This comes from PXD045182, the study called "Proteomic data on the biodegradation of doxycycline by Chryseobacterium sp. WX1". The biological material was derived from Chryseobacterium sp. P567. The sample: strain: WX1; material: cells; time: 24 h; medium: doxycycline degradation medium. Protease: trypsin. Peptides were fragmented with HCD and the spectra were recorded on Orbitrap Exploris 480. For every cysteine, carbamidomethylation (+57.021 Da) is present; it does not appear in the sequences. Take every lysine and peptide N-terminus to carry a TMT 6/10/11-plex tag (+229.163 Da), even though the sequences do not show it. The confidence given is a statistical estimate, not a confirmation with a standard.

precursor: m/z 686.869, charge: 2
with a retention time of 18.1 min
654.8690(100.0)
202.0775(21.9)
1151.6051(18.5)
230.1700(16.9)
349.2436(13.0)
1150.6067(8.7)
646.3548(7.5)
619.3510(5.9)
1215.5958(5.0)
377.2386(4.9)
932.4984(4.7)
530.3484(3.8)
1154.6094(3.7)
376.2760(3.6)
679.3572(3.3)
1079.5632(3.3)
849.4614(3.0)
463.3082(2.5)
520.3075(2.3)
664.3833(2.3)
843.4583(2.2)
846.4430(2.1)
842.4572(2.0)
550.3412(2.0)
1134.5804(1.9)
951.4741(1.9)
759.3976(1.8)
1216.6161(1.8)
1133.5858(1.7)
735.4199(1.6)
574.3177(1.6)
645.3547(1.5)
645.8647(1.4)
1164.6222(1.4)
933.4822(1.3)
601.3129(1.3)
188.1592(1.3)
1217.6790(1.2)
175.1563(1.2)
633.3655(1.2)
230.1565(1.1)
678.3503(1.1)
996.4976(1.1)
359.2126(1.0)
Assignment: FM(+15.99)NANSSK (90%)
Chemical formula: C53[13C]8H99N13[15N]2O18S | Theoretical neutral mass: 1371.7222 Da | Intensity explained: 60% | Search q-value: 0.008 | Observed mass: 1371.723 Da | Stretches of unproven order: none
Marked peaks: precursor-CH4SO^2+ (654.8690) | cleaved tag (230.1700) | a1 (349.2436) | b1 (377.2386) | y7-CH4SO (932.4984) | y1 (376.2760) | y6 (849.4614) | y2 (463.3082) | y4 (664.3833) | y3 (550.3412) | b5-CH4SO (759.3976) | y5 (735.4199) | b3-CH4SO (574.3177) | b4-CH4SO (645.3547) | precursor-NH3^2+ (678.3503) | y7 (996.4976) | y5-H2O^2+ (359.2126)